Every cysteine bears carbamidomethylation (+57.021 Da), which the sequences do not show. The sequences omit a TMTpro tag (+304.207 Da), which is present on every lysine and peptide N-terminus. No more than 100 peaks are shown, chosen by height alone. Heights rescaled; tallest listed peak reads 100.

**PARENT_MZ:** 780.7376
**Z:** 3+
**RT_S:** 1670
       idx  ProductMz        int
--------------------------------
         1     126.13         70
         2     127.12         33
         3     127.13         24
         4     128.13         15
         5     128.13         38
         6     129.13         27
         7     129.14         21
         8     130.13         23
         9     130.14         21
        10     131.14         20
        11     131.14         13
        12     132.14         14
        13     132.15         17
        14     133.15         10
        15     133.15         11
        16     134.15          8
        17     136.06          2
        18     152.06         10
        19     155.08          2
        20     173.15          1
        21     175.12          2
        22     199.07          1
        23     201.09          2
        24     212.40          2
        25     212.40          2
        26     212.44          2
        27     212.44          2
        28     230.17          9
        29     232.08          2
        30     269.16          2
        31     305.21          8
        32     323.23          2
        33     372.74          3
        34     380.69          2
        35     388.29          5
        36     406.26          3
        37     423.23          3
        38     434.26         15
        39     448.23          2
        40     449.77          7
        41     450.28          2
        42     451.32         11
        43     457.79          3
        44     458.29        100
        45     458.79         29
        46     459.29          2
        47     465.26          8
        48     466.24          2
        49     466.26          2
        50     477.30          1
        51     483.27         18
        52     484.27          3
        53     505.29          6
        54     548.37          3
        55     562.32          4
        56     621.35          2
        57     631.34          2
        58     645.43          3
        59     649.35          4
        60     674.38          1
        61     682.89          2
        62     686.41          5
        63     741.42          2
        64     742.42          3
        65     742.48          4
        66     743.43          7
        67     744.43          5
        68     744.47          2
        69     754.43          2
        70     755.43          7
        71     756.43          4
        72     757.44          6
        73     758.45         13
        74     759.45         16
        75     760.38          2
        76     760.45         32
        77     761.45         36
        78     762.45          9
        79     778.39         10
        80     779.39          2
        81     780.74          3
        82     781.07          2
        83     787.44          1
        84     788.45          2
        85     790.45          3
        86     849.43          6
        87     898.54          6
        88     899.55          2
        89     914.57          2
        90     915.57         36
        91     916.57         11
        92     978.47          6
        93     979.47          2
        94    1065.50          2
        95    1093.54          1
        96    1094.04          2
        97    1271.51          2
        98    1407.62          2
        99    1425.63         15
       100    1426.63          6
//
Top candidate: EAGSEAESSSADPGPGRK (high, 99%)
Calculated monoisotopic mass: 2339.1850 Da; Precursor mass error: +2.5 ppm; Intensity explained: 74%; Source protein: Ribosomal RNA processing protein 1 homolog A (Rrp1, P56183); Residues whose order the peaks leave open: S9-D12, P13-R17
Assigned peaks:
458.29  y6++
126.13  tag reporter
128.13  tag reporter
915.57  y6+
127.12  tag reporter
458.79  y6++ 13C
129.13  tag reporter
127.13  tag reporter
130.13  tag reporter
130.14  tag reporter
129.14  tag reporter
131.14  tag reporter
132.15  tag reporter
434.26  b1+
128.13  tag reporter
1425.63  b12+
132.14  tag reporter
131.14  tag reporter
451.32  y1+
916.57  y6+ 13C
133.15  tag reporter
133.15  tag reporter
778.39  b5+
134.15  tag reporter
305.21  intact tag
465.26  PGPGR internal
449.77  y6-NH3++
505.29  b2+
978.47  b7+
1426.63  b12+ 13C
849.43  b6+
898.54  y6-NH3+
562.32  b3+
649.35  b4+
372.74  y4-NH3++
406.26  a1+
780.74  parent+++
1065.50  b8+
459.29  y6++ 13C2
979.47  b7+ 13C
450.28  y6-NH3++ 13C
201.09  EA internal
466.26  PGPGR internal 13C
779.39  b5+ 13C
1407.62  b12-H2O+
621.35  a4+
760.38  b5-H2O+
781.07  parent+++ 13C
744.47  y4-NH3+
155.08  PG internal
631.34  b4-H2O+
899.55  y6-NH3+ 13C
477.30  a2+

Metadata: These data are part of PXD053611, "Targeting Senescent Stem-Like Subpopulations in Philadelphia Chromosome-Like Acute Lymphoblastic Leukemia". The sample was sourced from Mus musculus. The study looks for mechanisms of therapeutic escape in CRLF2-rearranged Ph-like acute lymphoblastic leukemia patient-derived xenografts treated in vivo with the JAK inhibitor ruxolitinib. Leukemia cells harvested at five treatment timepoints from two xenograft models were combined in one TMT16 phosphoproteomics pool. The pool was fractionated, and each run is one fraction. Protein digestion was performed with trypsin. Setup: Q Exactive HF, HCD.